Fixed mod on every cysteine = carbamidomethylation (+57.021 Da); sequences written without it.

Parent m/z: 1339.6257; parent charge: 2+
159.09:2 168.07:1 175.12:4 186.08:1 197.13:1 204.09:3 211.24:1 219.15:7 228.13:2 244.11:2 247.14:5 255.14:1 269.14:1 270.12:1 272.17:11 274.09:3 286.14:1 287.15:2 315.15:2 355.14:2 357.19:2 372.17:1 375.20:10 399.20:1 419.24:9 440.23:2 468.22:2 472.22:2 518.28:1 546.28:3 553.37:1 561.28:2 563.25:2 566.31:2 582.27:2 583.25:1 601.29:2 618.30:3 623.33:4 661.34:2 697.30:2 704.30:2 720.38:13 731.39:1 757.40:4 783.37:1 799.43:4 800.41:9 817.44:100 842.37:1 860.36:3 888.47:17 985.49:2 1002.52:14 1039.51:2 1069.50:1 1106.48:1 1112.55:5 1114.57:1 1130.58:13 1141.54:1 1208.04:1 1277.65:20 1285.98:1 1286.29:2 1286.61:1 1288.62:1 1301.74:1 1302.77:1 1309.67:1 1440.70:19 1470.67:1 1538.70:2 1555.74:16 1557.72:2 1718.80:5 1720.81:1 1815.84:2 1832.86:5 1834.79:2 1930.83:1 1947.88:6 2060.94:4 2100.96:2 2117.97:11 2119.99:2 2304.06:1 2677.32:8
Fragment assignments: y1 at 175.12; y2 at 272.17; y3 at 419.24; y4 at 566.31; y5 at 623.33; y6 at 720.38; y7 at 817.44; y8 at 888.47; y9 at 1002.52; y10 at 1130.58; y11 at 1277.65; y12 at 1440.70; y13 at 1555.74; y14 at 1718.80; y16 at 1947.88; y17 at 2060.94; y18 at 2117.97; y19 at 2304.06; b2 at 247.14; b3 at 375.20; b4 at 561.28; b5 at 618.30; b6 at 731.39; y2-17 at 255.14; y7-17 at 800.41; y9-17 at 985.49; y13-17 at 1538.70; y16-17 at 1930.83; y18-17 at 2100.96; y20-17^2+ at 1208.04; b3-18 at 357.19; b5-17 at 601.29; b9-17 at 1106.48; a2 at 219.15; internal-VQ at 228.13; internal-WG at 244.11; internal-GLD at 286.14; internal-QW-28 at 287.15; internal-QW at 315.15; internal-QWG at 372.17; internal-PPGF at 399.20; internal-WGLD at 472.22; immonium W at 159.09
Candidate: FVQWGLDNYDYFQNAPPGFFPR
Estimated probability: 0.99
Mods: none | Elemental formula: C130H168N30O33 | Calculated monoisotopic mass: 2677.2390 Da | Precursor error: -0.8 ppm | Intensity explained: 79% | Backbone bonds with an ion: 19 of 21 | Species: Cricetulus griseus

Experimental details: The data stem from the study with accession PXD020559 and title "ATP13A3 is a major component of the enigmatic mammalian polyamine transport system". Sample: Cricetulus griseus. The sample: strain: CHO cells; material: cells; extract: membrane fraction. The protease here was trypsin. The mass spectrometer used for acquisition was Q Exactive HF. Charge deconvolution was applied to those fragments whose charge was readable.